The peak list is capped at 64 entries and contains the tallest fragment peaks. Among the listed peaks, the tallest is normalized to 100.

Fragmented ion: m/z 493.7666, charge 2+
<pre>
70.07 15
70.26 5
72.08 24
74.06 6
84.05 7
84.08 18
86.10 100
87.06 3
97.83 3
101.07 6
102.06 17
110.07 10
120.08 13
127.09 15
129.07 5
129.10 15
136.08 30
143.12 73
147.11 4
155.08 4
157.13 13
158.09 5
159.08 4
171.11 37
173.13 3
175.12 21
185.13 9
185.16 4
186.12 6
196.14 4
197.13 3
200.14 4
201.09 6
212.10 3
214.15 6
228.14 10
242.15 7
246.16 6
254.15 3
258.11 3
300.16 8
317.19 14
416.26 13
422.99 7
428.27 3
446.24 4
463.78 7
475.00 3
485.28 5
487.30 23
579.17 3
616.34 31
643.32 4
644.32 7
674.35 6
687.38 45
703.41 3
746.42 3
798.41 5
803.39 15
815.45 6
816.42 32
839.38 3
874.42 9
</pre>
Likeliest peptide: GLEAEAVAAR
Confidence: very high
PTMs: none; Chemical formula: C41H71N13O15; Calculated mass: 985.5193 Da; Matched intensity: 60%; Cleavages seen: 8 of 9; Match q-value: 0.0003; Order not shown by the fragments: G1-L2
Annotated peaks:
<pre>
70.07 15 ?
70.26 5 ?
72.08 24 imm V
74.06 6 ?
84.05 7 imm E-H2O
84.08 18 ?
86.10 100 imm L/I
87.06 3 ?
97.83 3 ?
101.07 6 ?
102.06 17 imm E
110.07 10 ?
120.08 13 ?
127.09 15 ?
129.07 5 ?
129.10 15 ?
136.08 30 ?
143.12 73 a2
147.11 4 ?
155.08 4 ?
157.13 13 ?
158.09 5 y1-NH3
159.08 4 ?
171.11 37 b2
173.13 3 ?
175.12 21 y1
185.13 9 ?
185.16 4 ?
186.12 6 ?
196.14 4 ?
197.13 3 ?
200.14 4 ?
201.09 6 int. EA
212.10 3 ?
214.15 6 ?
228.14 10 ?
242.15 7 int. AVA
246.16 6 y2
254.15 3 ?
258.11 3 ?
300.16 8 b3
317.19 14 y3
416.26 13 y4
422.99 7 ?
428.27 3 ?
446.24 4 ?
463.78 7 ?
475.00 3 ?
485.28 5 ?
487.30 23 y5
579.17 3 ?
616.34 31 y6
643.32 4 ?
644.32 7 ?
674.35 6 ?
687.38 45 y7
703.41 3 ?
746.42 3 ?
798.41 5 y8-H2O
803.39 15 ?
815.45 6 ?
816.42 32 y8
839.38 3 ?
874.42 9 ?
</pre>

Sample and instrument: Species sampled: Pseudomonas aeruginosa BWHPSA046. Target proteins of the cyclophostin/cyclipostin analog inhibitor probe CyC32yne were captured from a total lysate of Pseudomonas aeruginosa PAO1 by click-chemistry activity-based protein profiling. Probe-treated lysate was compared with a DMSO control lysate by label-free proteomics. Sample details: strain: PAO1; material: total cell lysate; extract: streptavidin enrichment of desthiobiotin-clicked proteins. The peptides come from proteins digested with trypsin. MS instrument: Q Exactive Plus. Fragment peaks have been charge-reduced to 1+ wherever their charge could be determined.